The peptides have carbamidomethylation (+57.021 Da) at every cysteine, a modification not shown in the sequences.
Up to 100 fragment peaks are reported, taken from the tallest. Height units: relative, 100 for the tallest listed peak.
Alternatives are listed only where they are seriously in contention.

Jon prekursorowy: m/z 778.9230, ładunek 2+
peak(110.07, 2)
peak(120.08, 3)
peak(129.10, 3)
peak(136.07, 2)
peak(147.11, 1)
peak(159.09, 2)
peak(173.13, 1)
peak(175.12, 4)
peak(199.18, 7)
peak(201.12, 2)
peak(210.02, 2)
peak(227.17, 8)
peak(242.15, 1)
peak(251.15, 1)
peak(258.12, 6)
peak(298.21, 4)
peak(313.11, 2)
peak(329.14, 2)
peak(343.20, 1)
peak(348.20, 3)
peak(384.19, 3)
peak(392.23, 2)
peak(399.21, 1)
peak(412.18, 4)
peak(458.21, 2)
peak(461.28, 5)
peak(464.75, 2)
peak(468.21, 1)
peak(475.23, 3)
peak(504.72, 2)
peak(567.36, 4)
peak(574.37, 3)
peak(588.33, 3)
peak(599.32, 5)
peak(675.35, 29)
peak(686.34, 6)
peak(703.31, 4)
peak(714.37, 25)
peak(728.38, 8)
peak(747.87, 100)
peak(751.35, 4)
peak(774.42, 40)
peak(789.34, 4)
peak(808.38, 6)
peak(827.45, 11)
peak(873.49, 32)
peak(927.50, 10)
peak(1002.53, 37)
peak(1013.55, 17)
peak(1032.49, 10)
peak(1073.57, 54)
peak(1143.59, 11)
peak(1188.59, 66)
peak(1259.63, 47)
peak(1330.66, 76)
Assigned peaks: 1330.66 [y12], 1188.59 [y10], 1073.57 [y9], 1259.63 [y11], 774.42 [y6], 1002.53 [y8], 873.49 [y7], 675.35 [y5], 227.17 [b2], 199.18 [a2], 298.21 [b3], 175.12 [y1], 475.23 [y3], 588.33 [y4], 458.21 [y3-NH3], 329.14 [internal AADA], 136.07 [immonium Y], 110.07 [immonium H], 201.12 [internal SL], 173.13 [internal SL-CO]
Peptide call: LLAADAEVVSLYHR (prob. 99%)
PTMs: none; Calculated monoisotopic mass: 1555.8358 Da; Backbone bonds with an ion: 11 of 13; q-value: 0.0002; Protein: Amine oxidase domain-containing protein (PPAR00522_LOCUS11308, A0A7S0UXR5); Neutral mass: 1555.831 Da; Order not shown by the fragments: Y12-H13

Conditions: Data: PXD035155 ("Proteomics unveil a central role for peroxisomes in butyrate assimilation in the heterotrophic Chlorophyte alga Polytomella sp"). The origin of the sample is Polytomella sp. SAG 198.80. The sample: strain: SAG 198.80; material: cells; medium: HBP medium with butyrate (1 gC/L); time: exponential growth phase. The digestion used trypsin. Instrument used: Q Exactive HF.